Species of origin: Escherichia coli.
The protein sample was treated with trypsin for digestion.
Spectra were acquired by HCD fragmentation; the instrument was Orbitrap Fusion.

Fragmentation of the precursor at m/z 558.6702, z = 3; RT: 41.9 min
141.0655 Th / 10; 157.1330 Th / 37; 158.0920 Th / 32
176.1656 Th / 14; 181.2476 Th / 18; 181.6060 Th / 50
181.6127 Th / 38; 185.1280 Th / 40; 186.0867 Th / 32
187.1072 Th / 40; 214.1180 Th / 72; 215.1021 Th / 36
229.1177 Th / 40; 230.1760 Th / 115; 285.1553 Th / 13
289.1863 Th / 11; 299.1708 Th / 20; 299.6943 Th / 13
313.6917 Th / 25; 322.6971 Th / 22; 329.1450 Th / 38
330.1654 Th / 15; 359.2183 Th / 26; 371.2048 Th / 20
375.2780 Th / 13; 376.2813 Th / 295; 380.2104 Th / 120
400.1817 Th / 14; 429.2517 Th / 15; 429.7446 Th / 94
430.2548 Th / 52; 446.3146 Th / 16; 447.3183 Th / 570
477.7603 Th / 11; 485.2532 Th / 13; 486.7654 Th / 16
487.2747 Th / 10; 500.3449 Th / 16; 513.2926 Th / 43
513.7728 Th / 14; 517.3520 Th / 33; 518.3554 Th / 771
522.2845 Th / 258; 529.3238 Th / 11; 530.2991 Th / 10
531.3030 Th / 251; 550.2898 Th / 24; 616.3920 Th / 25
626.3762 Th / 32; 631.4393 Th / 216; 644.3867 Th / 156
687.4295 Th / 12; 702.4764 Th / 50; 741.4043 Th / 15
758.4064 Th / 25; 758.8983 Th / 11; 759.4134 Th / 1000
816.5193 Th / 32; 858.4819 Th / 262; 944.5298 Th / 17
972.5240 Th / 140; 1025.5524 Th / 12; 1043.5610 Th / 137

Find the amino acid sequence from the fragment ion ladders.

The precursor's neutral mass is 1672.989 Da, given m/z 558.6702 and charge 3+.

y series read C-terminus first; origin at water plus a proton (19.018):
y1 376.2813: +357.2635 = K(+229.16)
y2 447.3183: +71.0370 = A
y3 518.3554: +71.0371 = A
y4 631.4393: +113.0839 = L/I
y5 702.4764: +71.0371 = A
y6 816.5193: +114.0429 = N
Last y ion to whole peptide (MH+): 857.48 = unidentified residues

The b-ion series, read from the N-terminus, with a start of 1.007 (one proton):
b1 359.2183: +358.2110 = E with the terminal +229.16
b2 430.2548: +71.0365 = A
b3 531.3030: +101.0482 = T
b4 644.3867: +113.0837 = L/I
b5 759.4134: +115.0267 = D
b6 858.4819: +99.0685 = V
b7 972.5240: +114.0421 = N
b8 1043.5610: +71.0370 = A

So the match is (+229.16)-EATIDVNALAAK(+229.16), and its mass works out to 1672.977 Da. The mass differences alone cannot distinguish L from I.

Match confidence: 99%
Ion assignments: 157.1330 [internal-AL-CO] | 185.1280 [internal-AL] | 187.1072 [internal-DV-CO] | 215.1021 [internal-DV] | 359.2183 [b1] | 376.2813 [y1] | 430.2548 [b2] | 447.3183 [y2] | 500.3449 [y3-H2O] | 513.2926 [b3-H2O] | 518.3554 [y3] | 531.3030 [b3] | 616.3920 [a4] | 626.3762 [b4-H2O] | 631.4393 [y4] | 644.3867 [b4] | 702.4764 [y5] | 741.4043 [b5-H2O] | 759.4134 [b5] | 816.5193 [y6] | 858.4819 [b6] | 944.5298 [a7] | 972.5240 [b7] | 1025.5524 [b8-H2O] | 1043.5610 [b8]